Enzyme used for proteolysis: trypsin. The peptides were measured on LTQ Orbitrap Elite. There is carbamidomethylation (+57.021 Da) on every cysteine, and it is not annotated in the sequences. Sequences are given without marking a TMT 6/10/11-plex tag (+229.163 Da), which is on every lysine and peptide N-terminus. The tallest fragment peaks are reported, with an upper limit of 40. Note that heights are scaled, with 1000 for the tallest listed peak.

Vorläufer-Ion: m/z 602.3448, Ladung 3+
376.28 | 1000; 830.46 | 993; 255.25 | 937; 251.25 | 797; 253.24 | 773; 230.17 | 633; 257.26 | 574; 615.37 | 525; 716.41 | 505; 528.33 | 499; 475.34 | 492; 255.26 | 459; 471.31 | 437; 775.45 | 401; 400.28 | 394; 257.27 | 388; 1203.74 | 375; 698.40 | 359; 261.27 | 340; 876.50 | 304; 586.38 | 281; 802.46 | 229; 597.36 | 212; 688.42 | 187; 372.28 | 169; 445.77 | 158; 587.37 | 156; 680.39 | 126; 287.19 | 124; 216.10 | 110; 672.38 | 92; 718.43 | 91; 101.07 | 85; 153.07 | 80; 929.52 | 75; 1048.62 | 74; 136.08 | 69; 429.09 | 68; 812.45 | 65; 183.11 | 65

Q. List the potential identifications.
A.
1. GIAGSTNVTGDQVK | 99%

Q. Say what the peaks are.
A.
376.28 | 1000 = y1; 830.46 | 993 = b7; 255.25 | 937 = none; 251.25 | 797 = none; 253.24 | 773 = none; 230.17 | 633 = intact tag; 257.26 | 574 = none; 615.37 | 525 = b5; 716.41 | 505 = b6; 528.33 | 499 = b4; 475.34 | 492 = y2; 255.26 | 459 = none; 471.31 | 437 = b3; 775.45 | 401 = y5; 400.28 | 394 = b2; 257.27 | 388 = none; 1203.74 | 375 = none; 698.40 | 359 = b6-H2O; 261.27 | 340 = none; 876.50 | 304 = y6; 586.38 | 281 = y3-NH3; 802.46 | 229 = a7; 597.36 | 212 = b5-H2O; 688.42 | 187 = a6; 372.28 | 169 = a2; 445.77 | 158 = none; 587.37 | 156 = a5; 680.39 | 126 = none; 287.19 | 124 = b1; 216.10 | 110 = int. TN; 672.38 | 92 = none; 718.43 | 91 = y4; 101.07 | 85 = imm. Q; 153.07 | 80 = none; 929.52 | 75 = b8; 1048.62 | 74 = none; 136.08 | 69 = none; 429.09 | 68 = none; 812.45 | 65 = b7-H2O; 183.11 | 65 = none

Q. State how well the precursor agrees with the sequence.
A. The error is +1.6 ppm relative to the theoretical m/z of 602.3438.

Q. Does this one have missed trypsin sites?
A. It has none.